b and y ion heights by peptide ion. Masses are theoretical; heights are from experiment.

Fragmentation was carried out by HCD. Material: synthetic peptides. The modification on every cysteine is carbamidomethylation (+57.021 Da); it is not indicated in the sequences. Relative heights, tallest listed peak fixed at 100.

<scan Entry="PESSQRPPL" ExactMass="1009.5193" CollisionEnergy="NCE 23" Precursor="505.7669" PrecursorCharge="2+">
<MZ>227.103 229.155 314.135 326.207 343.167 391.693 392.719 401.167 440.220 457.241 482.309 529.225 610.367 685.326 697.399 784.431 913.474</MZ>
<height>52 2 10 15 1 3 1 2 5 2 9 3 8 13 15 100 27</height>
<assignment>"b2" "y2" "b3" "y3" "b6²⁺" "b7²⁺" "y7²⁺" "b4" "b8²⁺" "y8²⁺" "y4" "b5" "y5" "b6" "y6" "y7" "y8"</assignment>
</scan>

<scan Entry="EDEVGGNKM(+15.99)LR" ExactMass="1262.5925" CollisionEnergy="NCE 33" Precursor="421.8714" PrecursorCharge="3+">
<MZ>175.119 245.077 288.203 339.192 367.703 396.213 435.238 445.747 510.269 563.333 567.782 791.419</MZ>
<height>14 9 10 7 13 100 14 23 7 7 8 10</height>
<assignment>"y1" "b2" "y2" "y5²⁺" "y6²⁺" "y7²⁺" "y3" "y8²⁺" "y9²⁺" "y4" "y10²⁺" "y7"</assignment>
</scan>

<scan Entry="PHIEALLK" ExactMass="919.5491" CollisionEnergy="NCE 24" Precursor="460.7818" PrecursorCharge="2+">
<MZ>147.113 235.119 260.197 348.203 412.255 444.318 477.246 548.283 573.361 661.367 686.445 774.451 823.504</MZ>
<height>20 54 8 4 100 4 4 7 13 19 60 12 15</height>
<assignment>"y1" "b2" "y2" "b3" "y7²⁺" "y4" "b4" "b5" "y5" "b6" "y6" "b7" "y7"</assignment>
</scan>

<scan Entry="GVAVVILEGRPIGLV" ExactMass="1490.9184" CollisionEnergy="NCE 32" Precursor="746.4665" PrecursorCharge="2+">
<MZ>118.086 157.097 228.134 231.170 288.192 327.203 401.276 426.271 477.293 497.806 498.329 533.835 539.355 546.332 631.385 652.439 654.430 711.451 781.482 838.503 840.494 953.578 994.604 1066.662 1091.657 1165.730 1204.741 1261.763 1264.799 1335.836 1374.847</MZ>
<height>2 19 100 3 2 93 1 38 1 1 18 1 17 1 1 3 8 64 2 2 54 67 18 72 1 51 4 4 5 2 1</height>
<assignment>"y1" "b2" "b3" "y2" "y3" "b4" "y4" "b5" "y9²⁺" "b10²⁺" "y5" "y10²⁺" "b6" "b11²⁺" "b13²⁺" "b7" "y6" "y7" "b8" "b9" "y8" "y9" "b10" "y10" "b11" "y11" "b12" "b13" "y12" "y13" "b14"</assignment>
</scan>

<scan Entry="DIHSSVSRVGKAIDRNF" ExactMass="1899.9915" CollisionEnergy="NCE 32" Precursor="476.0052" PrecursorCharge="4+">
<MZ>166.086 229.118 320.158 332.674 366.177 392.560 413.226 436.230 460.751 483.604 510.285 512.615 551.257 558.301 583.817 619.336 631.852 664.341 681.386 724.902 735.378 768.418</MZ>
<height>89 12 9 5 20 3 6 19 6 9 3 40 68 100 11 13 24 29 20 25 14 37</height>
<assignment>"y1" "b2" "b6²⁺" "y5²⁺" "b3" "y10³⁺" "b12³⁺" "y3" "y8²⁺" "y13³⁺" "y9²⁺" "y14³⁺" "y4" "y15³⁺" "b11²⁺" "b12²⁺" "y11²⁺" "y5" "y12²⁺" "y13²⁺" "y6" "y14²⁺"</assignment>
</scan>

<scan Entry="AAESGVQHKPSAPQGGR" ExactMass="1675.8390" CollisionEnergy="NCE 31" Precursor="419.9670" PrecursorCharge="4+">
<MZ>143.081 175.119 257.640 289.162 385.201 417.220 440.237 449.249 463.569 469.248 503.259 512.262 514.273 517.778 535.941 581.807 585.310 631.342 659.852 672.342 703.368 769.395 897.490</MZ>
<height>57 7 100 64 22 45 17 15 6 29 6 13 93 12 21 8 12 7 28 8 49 89 9</height>
<assignment>"b2" "y1" "y5²⁺" "y3" "y8²⁺" "y4" "y13³⁺" "y9²⁺" "b14³⁺" "y14³⁺" "b10²⁺" "y15³⁺" "y5" "y10²⁺" "y16³⁺" "y11²⁺" "y6" "y12²⁺" "y13²⁺" "y7" "y14²⁺" "y8" "y9"</assignment>
</scan>

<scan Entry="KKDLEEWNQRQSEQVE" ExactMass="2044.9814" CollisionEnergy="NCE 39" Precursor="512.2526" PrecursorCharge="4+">
<MZ>129.102 148.060 247.129 257.197 307.679 372.224 443.230 465.240 485.308 485.916 514.927 522.261 557.941 586.291 614.351 652.305 664.341 728.371 743.393 771.887 836.408 875.422 900.437 1043.516 1171.574</MZ>
<height>35 100 14 9 1 5 3 5 4 2 1 2 1 1 6 1 5 5 11 7 13 1 4 1 1</height>
<assignment>"b2²⁺" "y1" "y2" "b2" "b5²⁺" "b3" "b10³⁺" "b7²⁺" "b4" "b11³⁺" "b12³⁺" "b8²⁺" "b13³⁺" "b9²⁺" "b5" "y10²⁺" "b10²⁺" "b11²⁺" "b6" "b12²⁺" "b13²⁺" "y7" "b14²⁺" "b8" "b9"</assignment>
</scan>

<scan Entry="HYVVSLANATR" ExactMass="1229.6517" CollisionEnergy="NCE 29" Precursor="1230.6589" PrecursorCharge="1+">
<MZ>175.119 301.130 347.204 400.198 499.266 532.284 586.298 699.382 770.420 884.462 955.500 1056.547</MZ>
<height>33 60 27 37 63 32 41 63 97 61 100 89</height>
<assignment>"y1" "b2" "y3" "b3" "b4" "y5" "b5" "b6" "b7" "b8" "b9" "b10"</assignment>
</scan>

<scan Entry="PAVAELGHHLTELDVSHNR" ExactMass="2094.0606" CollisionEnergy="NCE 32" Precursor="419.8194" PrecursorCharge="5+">
<MZ>169.097 175.119 213.614 257.130 268.166 289.162 306.664 339.203 364.178 420.720 426.221 440.893 456.738 468.245 485.241 486.580 505.587 513.253 535.765 563.804 592.307 612.321 660.836 727.348 742.381 775.410 840.432 1070.522 1183.607</MZ>
<height>61 15 18 26 54 29 24 45 17 11 37 4 13 31 5 4 5 100 8 4 5 42 14 48 7 9 14 14 4</height>
<assignment>"b2" "y1" "y3²⁺" "y4²⁺" "b3" "y2" "y5²⁺" "b4" "y6²⁺" "y7²⁺" "y3" "y11³⁺" "b9²⁺" "b5" "y8²⁺" "y12³⁺" "y13³⁺" "y4" "y9²⁺" "b11²⁺" "y10²⁺" "y5" "y11²⁺" "y6" "b14²⁺" "b8" "y7" "y9" "y10"</assignment>
</scan>

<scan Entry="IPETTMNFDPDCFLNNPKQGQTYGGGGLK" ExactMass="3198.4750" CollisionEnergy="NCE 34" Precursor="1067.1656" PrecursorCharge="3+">
<MZ>147.113 211.144 260.197 317.218 340.187 374.240 431.261 441.234 488.283 597.317 645.844 651.346 673.323 702.865 752.394 759.887 787.365 816.429 880.452 934.434 937.474 969.978 1049.461 1065.532 1076.018 1133.531 1193.627 1207.066 1290.680 1329.607 1404.723 1518.766</MZ>
<height>29 34 9 18 15 20 28 8 75 24 37 40 13 9 40 13 20 9 13 15 82 14 58 52 100 11 16 15 99 11 29 27</height>
<assignment>"y1" "b2" "y2" "y3" "b3" "y4" "y5" "b4" "y6" "y12²⁺" "y13²⁺" "y7" "b6" "y14²⁺" "y8" "y15²⁺" "b7" "y16²⁺" "y9" "b8" "y10" "y18²⁺" "b9" "y11" "y20²⁺" "y21²⁺" "y12" "y22²⁺" "y13" "y24²⁺" "y14" "y15"</assignment>
</scan>

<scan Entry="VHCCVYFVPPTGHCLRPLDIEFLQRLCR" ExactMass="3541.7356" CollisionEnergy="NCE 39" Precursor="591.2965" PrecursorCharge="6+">
<MZ>175.119 237.135 397.165 448.234 496.777 557.196 617.840 656.264 663.689 675.353 709.375 728.382 762.065 780.422 794.416 819.328 826.767</MZ>
<height>100 47 27 30 30 42 43 24 12 8 10 36 36 27 63 12 13</height>
<assignment>"y1" "b2" "b3" "y3" "y7²⁺" "b4" "y9²⁺" "b5" "y15³⁺" "y10²⁺" "y16³⁺" "y17³⁺" "y18³⁺" "y12²⁺" "y19³⁺" "b6" "y20³⁺"</assignment>
</scan>

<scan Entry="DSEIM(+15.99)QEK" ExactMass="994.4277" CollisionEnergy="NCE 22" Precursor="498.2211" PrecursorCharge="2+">
<MZ>147.113 203.066 332.109 397.192 404.214 440.708 445.193 551.249 592.228 664.333 793.376</MZ>
<height>29 40 32 9 14 11 9 77 10 100 66</height>
<assignment>"y1" "b2" "b3" "y6²⁺" "y3" "y7²⁺" "b4" "y4" "b5" "y5" "y6"</assignment>
</scan>

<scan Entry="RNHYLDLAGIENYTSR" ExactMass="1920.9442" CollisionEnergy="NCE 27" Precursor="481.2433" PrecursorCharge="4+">
<MZ>175.119 182.103 262.151 263.635 271.151 286.140 320.656 328.507 342.682 363.199 400.196 408.210 456.738 492.257 520.767 526.262 571.274 577.309 640.305 641.831 684.358 698.852 769.348 799.385 912.469 939.453 983.506 1040.527 1153.611</MZ>
<height>3 1 14 2 1 3 1 1 3 30 37 3 26 22 100 18 3 6 29 13 3 7 9 7 2 1 3 16 1</height>
<assignment>"y1" "y3²⁺" "y2" "y4²⁺" "b2" "b4²⁺" "y5²⁺" "b8³⁺" "b5²⁺" "y3" "b6²⁺" "b3" "b7²⁺" "b8²⁺" "b9²⁺" "y4" "b4" "b10²⁺" "y5" "b11²⁺" "b5" "b12²⁺" "y6" "b6" "b7" "y8" "b8" "b9" "b10"</assignment>
</scan>

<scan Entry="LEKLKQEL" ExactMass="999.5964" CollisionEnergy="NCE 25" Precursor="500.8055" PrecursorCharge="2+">
<MZ>132.102 243.134 261.145 370.737 371.229 379.742 389.203 435.258 444.263 484.313 517.298 612.408 630.382 740.466 758.477 869.509 887.520</MZ>
<height>13 95 8 6 18 85 11 77 64 22 31 12 51 24 100 12 28</height>
<assignment>"y1" "b2" "y2" "b6²⁺" "b3" "y6²⁺" "y3" "b7²⁺" "y7²⁺" "b4" "y4" "b5" "y5" "b6" "y6" "b7" "y7"</assignment>
</scan>